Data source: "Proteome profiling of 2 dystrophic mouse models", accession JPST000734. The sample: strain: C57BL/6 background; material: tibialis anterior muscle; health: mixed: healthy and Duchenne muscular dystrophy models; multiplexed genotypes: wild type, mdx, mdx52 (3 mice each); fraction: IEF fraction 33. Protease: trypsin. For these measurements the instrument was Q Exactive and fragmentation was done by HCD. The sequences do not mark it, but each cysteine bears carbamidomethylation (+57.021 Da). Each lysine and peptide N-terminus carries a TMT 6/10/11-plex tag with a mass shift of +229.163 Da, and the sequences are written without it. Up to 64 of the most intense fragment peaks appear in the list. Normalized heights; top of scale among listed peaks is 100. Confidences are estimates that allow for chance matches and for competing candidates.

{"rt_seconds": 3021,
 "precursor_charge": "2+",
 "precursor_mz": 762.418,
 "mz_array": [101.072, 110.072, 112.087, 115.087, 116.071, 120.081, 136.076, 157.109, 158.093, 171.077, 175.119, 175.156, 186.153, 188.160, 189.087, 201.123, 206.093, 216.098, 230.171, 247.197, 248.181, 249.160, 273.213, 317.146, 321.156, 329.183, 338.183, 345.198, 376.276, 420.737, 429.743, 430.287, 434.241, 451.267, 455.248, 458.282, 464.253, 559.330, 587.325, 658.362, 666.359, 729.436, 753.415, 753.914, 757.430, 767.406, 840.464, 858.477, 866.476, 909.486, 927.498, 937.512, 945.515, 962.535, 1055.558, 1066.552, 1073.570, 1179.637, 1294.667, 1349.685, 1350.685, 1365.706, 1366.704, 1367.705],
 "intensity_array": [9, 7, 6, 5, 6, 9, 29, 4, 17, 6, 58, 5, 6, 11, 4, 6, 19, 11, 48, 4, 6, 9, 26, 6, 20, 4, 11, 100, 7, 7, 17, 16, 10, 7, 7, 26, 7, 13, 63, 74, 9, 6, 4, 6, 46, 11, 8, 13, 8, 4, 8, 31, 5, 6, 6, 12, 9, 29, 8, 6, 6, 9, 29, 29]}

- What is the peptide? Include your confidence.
  DLEAVTSQLYR
Assignment confidence: 0.99
Other candidates: n/a

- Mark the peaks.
  y1 +R (175.119), y2 +Y (338.183), y3 +L (451.267), y5 +SQ (666.359), y6 +T (767.406), y7 +V (866.476), y8 +A (937.512), y9 +E (1066.552), y10 +L (1179.637), b1 +D (345.198), b2 +L (458.282), b3 +E (587.325), b4 +A (658.362), b5 +V (757.430), b6 +T (858.477), b7 +S (945.515), b8 +Q (1073.570), y1-18 (157.109), y1-17 (158.093), y2-17 (321.156), y3-17 (434.241), b6-18 (840.464), b7-18 (927.498), b8-18 (1055.558), a2 (430.287), a3 (559.330), a5 (729.436), parent-18(2+) (753.415), internal-TS-18 (171.077), internal-TS (189.087), internal-VT (201.123), internal-SQ (216.098), internal-TSQ (317.146), internal-SQL (329.183), immonium Q (101.072), immonium R-17 (112.087), immonium Y (136.076), cleaved tag (230.171), parent-18(2+) 13C (753.914)